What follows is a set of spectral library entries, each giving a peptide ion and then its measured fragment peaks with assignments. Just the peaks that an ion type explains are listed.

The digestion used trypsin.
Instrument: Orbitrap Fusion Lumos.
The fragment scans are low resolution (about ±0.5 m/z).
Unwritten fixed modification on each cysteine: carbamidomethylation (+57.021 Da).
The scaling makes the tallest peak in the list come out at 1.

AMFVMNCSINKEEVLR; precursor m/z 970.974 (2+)
120.07 | 0.56 [imm. F]
175.14 | 0.49 [y1]
203.12 | 0.80 [b2]
350.14 | 1.00 [b3]
351.14 | 0.15 [b3 isotope]
387.18 | 0.20 [y3]
421.19 | 0.10 [a4]
449.22 | 0.15 [b4]
499.28 | 0.04 [y4-NH3]
516.37 | 0.14 [y4]
580.32 | 0.05 [b5]
645.22 | 0.12 [y5]
681.77 | 0.16 [y11++]
747.17 | 0.20 [y12++]
773.27 | 0.14 [y6]
796.71 | 0.13 [y13++]
870.42 | 0.20 [y7-NH3 or y14++]
887.47 | 0.13 [y7]
1492.74 | 0.05 [y12]
Assignment confidence: high

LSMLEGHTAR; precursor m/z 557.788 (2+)
104.05 | 0.31 [imm. M]
110.08 | 0.18 [imm. H]
157.04 | 0.08 [y1-H2O]
173.08 | 0.16 [a2]
175.13 | 0.13 [y1]
183.10 | 0.06 [b2-H2O]
201.13 | 0.29 [b2]
271.26 | 0.07 [y5++]
314.13 | 0.36 [b3-H2O]
332.13 | 0.08 [b3]
347.28 | 0.07 [y3]
392.22 | 0.14 [y7++]
457.73 | 0.17 [y8++]
484.15 | 0.11 [y4]
501.34 | 0.19 [y9++]
541.29 | 0.54 [y5]
548.75 | 0.13 [precursor-H2O++]
652.34 | 0.17 [y6-H2O]
670.19 | 1.00 [y6]
783.32 | 0.52 [y7]
914.38 | 0.28 [y8]
1001.47 | 0.08 [y9]
Assignment confidence: high

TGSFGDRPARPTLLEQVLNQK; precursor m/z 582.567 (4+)
120.10 | 0.08 [imm. F]
129.13 | 0.20 [y1-H2O]
131.08 | 0.23 [a2]
147.18 | 0.14 [y1]
159.10 | 0.20 [b2]
228.06 | 0.07 [b3-H2O]
246.11 | 0.06 [b3]
257.20 | 0.10 [y2-H2O]
258.13 | 0.19 [y2-NH3]
275.18 | 0.08 [y2]
389.21 | 0.27 [y3]
390.08 | 0.06 [y3 isotope]
485.25 | 0.05 [y4-NH3]
486.34 | 0.05 [y8++]
502.25 | 0.24 [y4]
578.17 | 0.07 [precursor-H2O++++]
601.35 | 0.17 [y5]
622.58 | 0.08 [b12++]
723.97 | 0.54 [y19+++]
735.61 | 0.16 [b14++]
743.16 | 1.00 [y20+++]
799.77 | 0.13 [b15++]
855.13 | 0.14 [b16-H2O++]
Assignment confidence: high

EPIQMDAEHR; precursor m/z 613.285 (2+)
110.02 | 0.09 [imm. H]
175.15 | 0.31 [y1]
199.13 | 0.16 [a2]
209.10 | 0.42 [b2-H2O]
227.05 | 0.06 [b2]
294.26 | 0.20 [y2-H2O]
312.21 | 0.60 [y2 or a3]
322.16 | 0.07 [b3-H2O]
441.30 | 0.14 [y3]
443.81 | 0.07 [y7++]
450.15 | 0.28 [b4-H2O]
468.26 | 0.08 [b4]
500.27 | 0.11 [y8++]
512.26 | 0.61 [y4]
548.72 | 0.14 [y9++]
604.30 | 0.15 [precursor-H2O++]
609.26 | 0.03 [y5-H2O]
627.28 | 0.79 [y5]
696.34 | 0.05 [b6-H2O]
740.41 | 0.04 [y6-H2O]
758.25 | 1.00 [y6]
868.40 | 0.15 [y7-H2O]
869.33 | 0.50 [y7-NH3]
886.37 | 0.62 [y7]
999.40 | 0.06 [y8]
Assignment confidence: high

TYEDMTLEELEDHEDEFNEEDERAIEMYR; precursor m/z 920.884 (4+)
110.13 | 0.03 [imm. H]
136.14 | 0.20 [imm. Y]
175.10 | 0.10 [y1]
237.15 | 1.00 [a2]
247.14 | 0.04 [b2-H2O]
265.13 | 0.19 [b2]
376.11 | 0.04 [b3-H2O]
469.16 | 0.07 [y3]
534.29 | 0.36 [y8++]
591.78 | 0.04 [y9++]
598.11 | 0.06 [y4]
656.34 | 0.04 [y10++]
711.32 | 0.03 [y5]
851.34 | 0.08 [y13++ or y20-H2O+++]
857.22 | 0.11 [y20+++]
916.07 | 0.18 [y14++]
1285.12 | 0.03 [y20++]
1414.34 | 0.03 [y22++]
Assignment confidence: high

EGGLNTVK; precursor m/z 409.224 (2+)
102.09 | 0.19 [a1]
129.13 | 0.46 [y1-H2O]
147.12 | 0.84 [y1]
169.10 | 0.54 [b2-H2O]
187.07 | 0.34 [b2]
216.11 | 0.39 [a3]
226.12 | 0.14 [b3-H2O]
228.19 | 0.18 [y2-H2O]
244.10 | 0.19 [b3]
246.27 | 0.32 [y2]
347.13 | 0.33 [y3]
400.38 | 0.24 [precursor-H2O++]
461.27 | 1.00 [y4]
574.24 | 0.20 [y5]
614.36 | 0.14 [y6-NH3]
631.37 | 0.23 [y6]
688.37 | 0.14 [y7]
Assignment confidence: high